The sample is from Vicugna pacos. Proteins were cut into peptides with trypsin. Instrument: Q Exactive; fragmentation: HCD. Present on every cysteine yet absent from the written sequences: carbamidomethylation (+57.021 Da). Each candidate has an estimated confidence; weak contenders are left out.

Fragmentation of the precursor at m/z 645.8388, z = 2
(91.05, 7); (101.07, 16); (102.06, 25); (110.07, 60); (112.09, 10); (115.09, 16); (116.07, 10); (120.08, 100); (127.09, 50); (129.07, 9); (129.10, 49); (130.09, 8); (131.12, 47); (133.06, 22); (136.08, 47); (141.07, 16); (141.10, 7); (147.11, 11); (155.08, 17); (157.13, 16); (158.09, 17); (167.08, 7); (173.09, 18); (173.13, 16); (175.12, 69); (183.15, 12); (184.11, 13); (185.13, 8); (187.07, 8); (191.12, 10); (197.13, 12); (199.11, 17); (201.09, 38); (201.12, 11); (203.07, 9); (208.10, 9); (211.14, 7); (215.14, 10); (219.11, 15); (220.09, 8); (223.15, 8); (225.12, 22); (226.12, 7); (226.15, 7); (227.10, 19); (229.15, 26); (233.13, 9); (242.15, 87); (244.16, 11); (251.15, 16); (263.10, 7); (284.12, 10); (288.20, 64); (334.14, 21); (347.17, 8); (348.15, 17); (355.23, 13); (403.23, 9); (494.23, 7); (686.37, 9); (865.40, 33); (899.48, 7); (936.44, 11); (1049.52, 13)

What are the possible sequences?
  LQLAPYSDDLR | very strong

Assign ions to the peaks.
imm(Q) 101.07; imm(R-NH3) 112.09; imm(Y) 136.08; y1-NH3 158.09; y1 175.12; b2-NH3 225.12; b2 242.15; y2 288.20; internal-PYS 348.15; b3 355.23; y3 403.23; y7 865.40; y8 936.44; y9 1049.52

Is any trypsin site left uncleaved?
Missed cleavages: none.

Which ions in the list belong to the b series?
b2 and b3.